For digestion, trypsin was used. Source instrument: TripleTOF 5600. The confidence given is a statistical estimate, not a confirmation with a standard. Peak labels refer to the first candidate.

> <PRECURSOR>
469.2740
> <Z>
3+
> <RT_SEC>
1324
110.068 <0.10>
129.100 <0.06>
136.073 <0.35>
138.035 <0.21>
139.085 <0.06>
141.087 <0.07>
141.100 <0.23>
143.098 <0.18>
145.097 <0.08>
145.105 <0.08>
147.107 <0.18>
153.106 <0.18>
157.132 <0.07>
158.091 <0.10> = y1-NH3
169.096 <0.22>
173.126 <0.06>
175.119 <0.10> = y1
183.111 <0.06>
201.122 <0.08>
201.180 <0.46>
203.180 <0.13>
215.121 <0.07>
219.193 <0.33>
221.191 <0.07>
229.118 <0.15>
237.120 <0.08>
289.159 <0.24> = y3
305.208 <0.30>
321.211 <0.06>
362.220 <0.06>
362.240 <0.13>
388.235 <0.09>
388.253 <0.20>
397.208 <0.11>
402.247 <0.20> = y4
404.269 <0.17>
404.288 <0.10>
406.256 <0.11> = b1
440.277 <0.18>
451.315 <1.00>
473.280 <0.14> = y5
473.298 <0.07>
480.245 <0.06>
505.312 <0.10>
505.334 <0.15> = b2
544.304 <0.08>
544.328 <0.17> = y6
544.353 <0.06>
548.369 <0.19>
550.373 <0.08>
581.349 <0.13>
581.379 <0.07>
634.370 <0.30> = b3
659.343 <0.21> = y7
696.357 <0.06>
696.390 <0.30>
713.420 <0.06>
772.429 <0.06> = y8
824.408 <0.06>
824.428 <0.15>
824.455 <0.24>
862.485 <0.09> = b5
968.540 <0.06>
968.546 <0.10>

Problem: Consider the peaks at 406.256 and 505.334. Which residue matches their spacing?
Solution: For a gap of 99.078, the match is valine (V), with residue mass 99.068.

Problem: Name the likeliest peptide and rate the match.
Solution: (itraq8)-TVELDAALGGR (99%)